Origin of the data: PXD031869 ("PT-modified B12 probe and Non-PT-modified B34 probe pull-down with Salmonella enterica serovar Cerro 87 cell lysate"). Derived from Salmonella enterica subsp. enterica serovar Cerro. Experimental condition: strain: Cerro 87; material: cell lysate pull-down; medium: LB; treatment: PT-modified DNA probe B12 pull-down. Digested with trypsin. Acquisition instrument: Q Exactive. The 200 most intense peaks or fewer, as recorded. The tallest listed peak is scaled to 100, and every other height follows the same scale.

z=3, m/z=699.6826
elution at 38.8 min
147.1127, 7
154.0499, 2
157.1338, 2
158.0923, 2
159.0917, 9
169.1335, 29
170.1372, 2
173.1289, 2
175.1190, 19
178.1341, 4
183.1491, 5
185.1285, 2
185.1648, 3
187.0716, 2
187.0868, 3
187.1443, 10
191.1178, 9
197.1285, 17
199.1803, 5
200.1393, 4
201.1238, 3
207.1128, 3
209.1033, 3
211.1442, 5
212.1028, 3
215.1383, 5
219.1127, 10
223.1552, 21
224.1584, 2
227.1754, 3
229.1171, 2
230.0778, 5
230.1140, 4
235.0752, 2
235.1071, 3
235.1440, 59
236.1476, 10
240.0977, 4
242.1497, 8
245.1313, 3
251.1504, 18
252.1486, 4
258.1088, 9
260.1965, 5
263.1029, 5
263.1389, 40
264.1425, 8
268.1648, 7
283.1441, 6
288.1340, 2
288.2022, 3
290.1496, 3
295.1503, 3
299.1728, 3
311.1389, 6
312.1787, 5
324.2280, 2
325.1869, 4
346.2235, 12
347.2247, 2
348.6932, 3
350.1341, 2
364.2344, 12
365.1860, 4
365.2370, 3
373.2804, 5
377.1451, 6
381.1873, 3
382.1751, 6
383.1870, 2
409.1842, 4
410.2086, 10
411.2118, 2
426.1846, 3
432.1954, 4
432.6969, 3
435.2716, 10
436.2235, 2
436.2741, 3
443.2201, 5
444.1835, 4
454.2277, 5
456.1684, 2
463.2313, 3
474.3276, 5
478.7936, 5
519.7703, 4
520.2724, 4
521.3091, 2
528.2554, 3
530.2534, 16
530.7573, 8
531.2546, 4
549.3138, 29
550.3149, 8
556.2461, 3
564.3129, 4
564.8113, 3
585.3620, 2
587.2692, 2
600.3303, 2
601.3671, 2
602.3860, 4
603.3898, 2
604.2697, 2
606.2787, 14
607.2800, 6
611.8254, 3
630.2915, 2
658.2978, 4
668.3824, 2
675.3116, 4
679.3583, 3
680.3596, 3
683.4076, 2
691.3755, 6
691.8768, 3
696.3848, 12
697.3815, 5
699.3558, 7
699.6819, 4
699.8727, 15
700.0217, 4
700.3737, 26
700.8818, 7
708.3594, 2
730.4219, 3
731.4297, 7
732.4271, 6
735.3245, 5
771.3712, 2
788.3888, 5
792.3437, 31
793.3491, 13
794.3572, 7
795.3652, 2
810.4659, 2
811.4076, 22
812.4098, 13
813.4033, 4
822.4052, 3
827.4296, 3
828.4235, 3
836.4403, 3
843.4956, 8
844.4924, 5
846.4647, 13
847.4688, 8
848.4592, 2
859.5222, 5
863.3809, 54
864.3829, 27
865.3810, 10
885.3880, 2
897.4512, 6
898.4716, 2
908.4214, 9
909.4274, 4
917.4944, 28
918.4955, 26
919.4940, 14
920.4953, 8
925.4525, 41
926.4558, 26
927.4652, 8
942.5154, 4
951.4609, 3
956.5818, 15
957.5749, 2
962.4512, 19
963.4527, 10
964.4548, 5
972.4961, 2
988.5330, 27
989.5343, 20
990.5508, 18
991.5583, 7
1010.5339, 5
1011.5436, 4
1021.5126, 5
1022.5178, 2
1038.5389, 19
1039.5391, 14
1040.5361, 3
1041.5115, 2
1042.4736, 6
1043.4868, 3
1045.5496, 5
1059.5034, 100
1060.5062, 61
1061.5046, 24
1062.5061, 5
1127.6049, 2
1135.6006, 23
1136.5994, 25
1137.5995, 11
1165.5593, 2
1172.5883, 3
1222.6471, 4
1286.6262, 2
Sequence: HILANFDNLPVAGEYMHR
Probability correct: 0.99
Next best: nothing close
Theoretical neutral mass: 2096.0262 Da; Mass error: -0.1 ppm; Intensity explained: 58%; Bond coverage: 16 of 17; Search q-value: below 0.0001; Residues the ladder does not order: H1-I2
What each peak is: 157.1338 [int. LA-CO], 158.0923 [y1-NH3], 169.1335 [int. PV-CO], 170.1372 [int. PV-CO iso1], 175.1190 [y1], 183.1491 [int. LP-CO], 185.1285 [int. LA], 187.0716 [int. GE], 197.1285 [int. PV], 199.1803 [int. IL-CO], 211.1442 [int. LP], 223.1552 [a2], 224.1584 [a2 iso1], 227.1754 [int. IL], 230.0778 [int. DN], 235.1071 [int. FD-CO], 240.0977 [int. AGE-H2O], 251.1504 [b2], 258.1088 [int. AGE], 263.1029 [int. FD], 268.1648 [int. PVA], 295.1503 [y2-NH3], 299.1728 [int. LAN], 312.1787 [y2], 325.1869 [int. NLP], 346.2235 [b3-H2O], 347.2247 [b3-H2O iso1], 348.6932 [b6(2+)], 350.1341 [int. GEY], 364.2344 [b3], 365.2370 [b3 iso1], 377.1451 [int. NFD], 426.1846 [y3-NH3], 432.1954 [y7(2+)], 432.6969 [y7(2+) iso1], 435.2716 [b4], 436.2741 [b4 iso1], 443.2201 [y3], 454.2277 [b8-H2O(2+)], 463.2313 [b8(2+)], 519.7703 [b9(2+)], 520.2724 [b9(2+) iso1], 530.2534 [y9(2+)], 530.7573 [y9(2+) iso1], 531.2546 [y9(2+) iso2], 549.3138 [b5], 550.3149 [b5 iso1], 606.2787 [y4], 607.2800 [y4 iso1], 679.3583 [b6-NH3], 696.3848 [b6], 699.6819 [parent(3+)], 700.0217 [parent(3+) iso1], 735.3245 [y5], 792.3437 [y6], 793.3491 [y6 iso1], 794.3572 [y6 iso2], 795.3652 [y6 iso3], 811.4076 [b7], 812.4098 [b7 iso1], 863.3809 [y7], 864.3829 [y7 iso1], 865.3810 [y7 iso2], 908.4214 [b8-NH3], 909.4274 [b8-NH3 iso1], 925.4525 [b8], 926.4558 [b8 iso1], 927.4652 [b8 iso2], 962.4512 [y8], 963.4527 [y8 iso1], 964.4548 [y8 iso2], 1021.5126 [b9-NH3], 1022.5178 [b9-NH3 iso1], 1038.5389 [b9], 1039.5391 [b9 iso1], 1040.5361 [b9 iso2], 1042.4736 [y9-NH3], 1059.5034 [y9], 1060.5062 [y9 iso1], 1061.5046 [y9 iso2], 1062.5061 [y9 iso3], 1135.6006 [b10], 1136.5994 [b10 iso1], 1137.5995 [b10 iso2], 1172.5883 [y10], 1286.6262 [y11]
Further peaks fit a co-eluting peptide: VYFAADEQTLLK, charge 2, m/z 699.37; its peaks: 147.1127 [y1], 260.1965 [y2], 263.1389 [b2], 373.2804 [y3], 410.2086 [b3], 474.3276 [y4], 602.3860 [y5], 731.4297 [y6], 917.4944 [y8], 988.5330 [y9]